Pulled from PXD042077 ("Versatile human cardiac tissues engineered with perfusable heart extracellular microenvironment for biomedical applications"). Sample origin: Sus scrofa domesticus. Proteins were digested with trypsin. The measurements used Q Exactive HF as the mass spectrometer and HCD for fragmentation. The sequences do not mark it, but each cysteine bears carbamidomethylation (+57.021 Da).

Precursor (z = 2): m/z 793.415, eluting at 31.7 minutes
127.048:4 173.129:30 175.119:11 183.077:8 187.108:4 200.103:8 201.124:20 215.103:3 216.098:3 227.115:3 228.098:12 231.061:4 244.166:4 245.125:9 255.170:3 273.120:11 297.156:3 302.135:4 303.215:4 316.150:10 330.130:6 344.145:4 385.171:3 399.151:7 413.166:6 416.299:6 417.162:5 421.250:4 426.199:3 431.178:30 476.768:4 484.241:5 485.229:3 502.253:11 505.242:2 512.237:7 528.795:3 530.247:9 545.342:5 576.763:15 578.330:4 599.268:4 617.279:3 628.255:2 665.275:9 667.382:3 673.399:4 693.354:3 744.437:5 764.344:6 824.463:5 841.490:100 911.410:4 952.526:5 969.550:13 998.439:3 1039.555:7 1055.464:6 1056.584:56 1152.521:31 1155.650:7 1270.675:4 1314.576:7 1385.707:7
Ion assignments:
  175.119 y1+
  303.215 y2+
  416.299 y3+
  545.342 y4+
  673.399 y5+
  744.437 y6+
  841.490 y7+
  421.250 y7++
  969.550 y8+
  1056.584 y9+
  528.795 y9++
  1155.650 y10+
  578.330 y10++
  1270.675 y11+
  1385.707 y12+
  693.354 y12++
  201.124 b2+
  316.150 b3+
  431.178 b4+
  530.247 b5+
  617.279 b6+
  824.463 y7-NH3+
  952.526 y8-NH3+
  476.768 y8-NH3++
  1039.555 y9-NH3+
  413.166 b4-H2O+
  512.237 b5-H2O+
  599.268 b6-H2O+
  1152.521 b11-H2O+
  173.129 a2+
  502.253 a5+
  187.108 int VS
  200.103 int AQ
  215.103 int DV
  216.098 int SQ
  231.061 int DD
  297.156 int QPA
  302.135 int DVS
  330.130 int DDV
  344.145 int LDD
  417.162 int DDVS
  426.199 int PAQE
  667.382 int PAQELK
Candidate peptides:
- SLDDVSQPAQELKR | 99%
Modified residues: none; Chemical formula: C66H112N20O25; Explained intensity: 79%; Bond coverage: 12 of 13; Precursor neutral mass: 1584.815 Da